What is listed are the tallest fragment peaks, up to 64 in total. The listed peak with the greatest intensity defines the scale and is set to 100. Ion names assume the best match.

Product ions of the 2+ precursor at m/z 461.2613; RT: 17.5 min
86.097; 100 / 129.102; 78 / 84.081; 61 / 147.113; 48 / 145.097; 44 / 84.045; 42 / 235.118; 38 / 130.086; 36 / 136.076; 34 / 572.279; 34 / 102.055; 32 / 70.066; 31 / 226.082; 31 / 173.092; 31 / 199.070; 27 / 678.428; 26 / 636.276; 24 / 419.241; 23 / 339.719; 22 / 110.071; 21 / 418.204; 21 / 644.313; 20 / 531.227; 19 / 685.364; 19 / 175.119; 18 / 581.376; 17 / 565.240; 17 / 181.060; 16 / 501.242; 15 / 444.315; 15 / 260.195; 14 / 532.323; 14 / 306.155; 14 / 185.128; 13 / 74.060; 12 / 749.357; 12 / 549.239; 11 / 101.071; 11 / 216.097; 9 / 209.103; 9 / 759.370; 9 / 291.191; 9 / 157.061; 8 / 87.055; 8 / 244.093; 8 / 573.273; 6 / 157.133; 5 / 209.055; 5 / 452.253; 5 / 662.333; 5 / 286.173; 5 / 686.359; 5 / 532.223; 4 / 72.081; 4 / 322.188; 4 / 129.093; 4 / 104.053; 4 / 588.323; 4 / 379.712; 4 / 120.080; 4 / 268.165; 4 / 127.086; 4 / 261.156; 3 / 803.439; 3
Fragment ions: y1 at 147.113, y2 at 260.195, y4 at 444.315, y5 at 581.376, y5++ at 291.191, y6 at 678.428, y6++ at 339.719, b2 at 244.093, b5 at 549.239, b6 at 662.333, y1-H2O at 129.102, y1-NH3 at 130.086, b2-H2O at 226.082, b5-H2O at 531.227, b5-NH3 at 532.223, b6-H2O at 644.313, a1 at 102.055, a2 at 216.097, p-H2O++ at 452.253, int(AI-CO) at 157.133, int(AI) at 185.128, int(HA) at 209.103, int(PH) at 235.118, int(PHA) at 306.155, int(HAI) at 322.188, int(PHAI) at 419.241, int(PHAII) at 532.323, imm. P at 70.066, imm. E-H2O at 84.045, imm. K-NH3 at 84.081, imm. L/I at 86.097, imm. N at 87.055, imm. H at 110.071
Top candidate: ENPHAIIK
ID confidence: 0.99
Modified residues: none
Theoretical neutral mass: 920.5080 Da
Backbone bonds with an ion: 6 of 7
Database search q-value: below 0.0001
Measured neutral mass: 920.508 Da
Residues whose order the peaks leave open: E1-N2

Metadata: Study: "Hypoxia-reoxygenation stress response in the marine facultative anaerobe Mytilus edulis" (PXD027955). Origin (species): Mytilus edulis. Digest: trypsin. Source instrument: Q Exactive.